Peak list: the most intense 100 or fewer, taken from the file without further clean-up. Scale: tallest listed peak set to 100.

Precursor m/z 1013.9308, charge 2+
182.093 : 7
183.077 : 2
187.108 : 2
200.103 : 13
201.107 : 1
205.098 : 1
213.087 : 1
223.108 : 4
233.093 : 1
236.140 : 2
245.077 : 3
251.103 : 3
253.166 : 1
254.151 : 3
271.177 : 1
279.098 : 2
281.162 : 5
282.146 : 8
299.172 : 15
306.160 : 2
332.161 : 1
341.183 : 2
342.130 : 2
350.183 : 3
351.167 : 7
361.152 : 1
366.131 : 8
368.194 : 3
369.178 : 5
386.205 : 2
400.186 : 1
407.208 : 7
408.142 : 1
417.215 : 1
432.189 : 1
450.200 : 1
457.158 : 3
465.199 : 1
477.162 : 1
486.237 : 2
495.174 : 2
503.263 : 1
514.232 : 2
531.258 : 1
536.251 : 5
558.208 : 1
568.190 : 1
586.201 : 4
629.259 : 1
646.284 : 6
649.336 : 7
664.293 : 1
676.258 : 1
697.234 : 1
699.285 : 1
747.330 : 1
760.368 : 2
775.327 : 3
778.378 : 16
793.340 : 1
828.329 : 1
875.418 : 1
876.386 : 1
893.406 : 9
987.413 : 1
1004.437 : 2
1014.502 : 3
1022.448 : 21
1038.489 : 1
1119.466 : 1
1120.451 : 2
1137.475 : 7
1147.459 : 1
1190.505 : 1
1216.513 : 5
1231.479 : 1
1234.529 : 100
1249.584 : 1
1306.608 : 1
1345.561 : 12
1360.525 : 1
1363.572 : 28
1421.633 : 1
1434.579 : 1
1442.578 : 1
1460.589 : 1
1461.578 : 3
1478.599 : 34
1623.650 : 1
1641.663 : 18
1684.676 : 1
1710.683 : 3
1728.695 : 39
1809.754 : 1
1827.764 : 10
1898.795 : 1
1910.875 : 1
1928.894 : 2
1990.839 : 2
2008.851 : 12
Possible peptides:
#1 QAVSYDEPDEDEIETMR: 99%
Mods: none
Calculated monoisotopic mass: 2025.8473 Da
Precursor error: -0.1 ppm
Bond coverage: 15 of 16
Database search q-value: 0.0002
From protein: DNA-directed RNA polymerase I subunit RPA190 (RPA190, P10964)
Position in protein: 1380-1396
Taxon: Saccharomyces cerevisiae
Observed mass: 2025.847 Da
Residues whose order the peaks leave open: M16-R17
Fragment matches:
| m/z | ion |
|---|---|
| 1234.53 | y10 |
| 1728.70 | y14 |
| 1478.60 | y12 |
| 1363.57 | y11 |
| 1022.45 | y8 |
| 1641.66 | y13 |
| 778.38 | y6 |
| 299.17 | b3 |
| 200.10 | b2 |
| 1345.56 | y11-H2O |
| 1827.76 | y15 |
| 893.41 | y7 |
| 282.15 | b3-NH3 |
| 366.13 | int. SYD |
| 182.09 | b2-H2O |
| 1137.48 | y9 |
| 407.21 | y3 |
| 649.34 | y5 |
| 646.28 | b6-H2O |
| 536.25 | y4 |
| 369.18 | b4-NH3 |
| 1216.51 | y10-H2O |
| 281.16 | b3-H2O |
| 223.11 | int. SY-CO |
| 586.20 | int. PDEDE |
| 245.08 | int. DE |
| 251.10 | int. SY |
| 368.19 | b4-H2O |
| 1710.68 | y14-H2O |
| 457.16 | int. DEPD |
| 775.33 | b7-H2O |
| 1461.58 | y12-NH3 |
| 279.10 | int. YD |
| 1004.44 | y8-H2O |
| 183.08 | b2-NH3 |
| 187.11 | int. VS |
| 760.37 | y6-H2O |
| 306.16 | y2 |
| 386.21 | b4 |
| 495.17 | int. SYDE |
| 1120.45 | y9-NH3 |
| 342.13 | int. DEP |
| 465.20 | int. VSYD |
| 699.29 | int. PDEDEI |
| 408.14 | int. YDE |
| 1460.59 | y12-H2O |
| 213.09 | int. PD |
| 531.26 | b5-H2O |
| 1898.80 | y16 |
| 1623.65 | y13-H2O |
| 664.29 | b6 |
| 1809.75 | y15-H2O |
| 271.18 | a3 |
| 1360.53 | b12-H2O |
| 233.09 | int. SY-H2O |
| 876.39 | y7-NH3 |
| 201.11 | b2 iso1 |
| 987.41 | b9-H2O |
| 1231.48 | b11-H2O |
| 793.34 | b7 |
| 1119.47 | y9-H2O |

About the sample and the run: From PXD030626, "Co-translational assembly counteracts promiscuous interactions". The sample was obtained from Saccharomyces cerevisiae. Recorded for this sample: material: affinity pull-down eluate. Cleaved with trypsin. The mass spectrometer used for acquisition was Orbitrap Fusion Lumos. Fragment peaks have been charge-reduced to 1+ wherever their charge could be determined.